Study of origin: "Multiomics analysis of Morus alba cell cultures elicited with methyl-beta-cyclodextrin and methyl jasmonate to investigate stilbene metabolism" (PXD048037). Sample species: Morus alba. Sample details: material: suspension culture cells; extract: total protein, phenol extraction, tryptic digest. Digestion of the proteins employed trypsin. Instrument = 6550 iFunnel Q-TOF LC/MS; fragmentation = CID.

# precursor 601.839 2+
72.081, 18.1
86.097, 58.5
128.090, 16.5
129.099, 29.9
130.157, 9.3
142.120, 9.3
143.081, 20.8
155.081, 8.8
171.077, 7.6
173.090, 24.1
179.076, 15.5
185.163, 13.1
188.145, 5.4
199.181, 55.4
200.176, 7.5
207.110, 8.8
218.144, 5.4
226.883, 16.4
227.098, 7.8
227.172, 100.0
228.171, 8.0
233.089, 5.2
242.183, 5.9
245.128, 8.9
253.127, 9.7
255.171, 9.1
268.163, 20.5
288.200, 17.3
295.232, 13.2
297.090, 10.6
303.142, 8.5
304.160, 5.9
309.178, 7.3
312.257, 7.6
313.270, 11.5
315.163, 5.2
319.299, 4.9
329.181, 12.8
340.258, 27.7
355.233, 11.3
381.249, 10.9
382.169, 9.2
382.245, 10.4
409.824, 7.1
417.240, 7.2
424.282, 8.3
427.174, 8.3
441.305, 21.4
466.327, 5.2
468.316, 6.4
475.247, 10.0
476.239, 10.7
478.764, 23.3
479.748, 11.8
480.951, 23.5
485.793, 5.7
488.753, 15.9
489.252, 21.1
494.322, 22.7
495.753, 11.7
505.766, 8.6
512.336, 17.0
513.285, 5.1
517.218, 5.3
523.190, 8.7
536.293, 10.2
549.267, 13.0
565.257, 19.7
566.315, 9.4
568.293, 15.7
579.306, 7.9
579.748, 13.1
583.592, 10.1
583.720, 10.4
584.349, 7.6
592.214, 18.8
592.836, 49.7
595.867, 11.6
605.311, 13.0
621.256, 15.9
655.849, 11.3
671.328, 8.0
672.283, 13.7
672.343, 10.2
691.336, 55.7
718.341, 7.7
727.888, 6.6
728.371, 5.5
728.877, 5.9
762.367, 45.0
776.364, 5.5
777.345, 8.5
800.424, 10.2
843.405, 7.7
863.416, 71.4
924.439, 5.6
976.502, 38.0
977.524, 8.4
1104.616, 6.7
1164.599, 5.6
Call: LLLTAGSATAER
Assignment confidence: very high
Lower-ranked matches: none in contention
Formula: C51H91N15O18
Theoretical neutral mass: 1201.6667 Da
Matched intensity: 40%
Backbone bonds with an ion: 6 of 11
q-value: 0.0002
Source protein: UVR domain-containing protein (L484_010284, W9QY16)
Residues whose order the peaks leave open: G6-A8, T9-A10, E11-R12
Assignments:
L/I immonium 86.097
a(2) 199.181
b(2) 227.172
y(2) 304.160
a(3) 312.257
b(3) 340.258
b(4) 441.305
y(4) 476.239
y(10)-18^2 479.748
y(10)^2 488.753
b(5) 512.336
y(11)-18^2 536.293
prec-18^2 592.836
y(7) 691.336
y(8) 762.367
y(9) 863.416
y(10) 976.502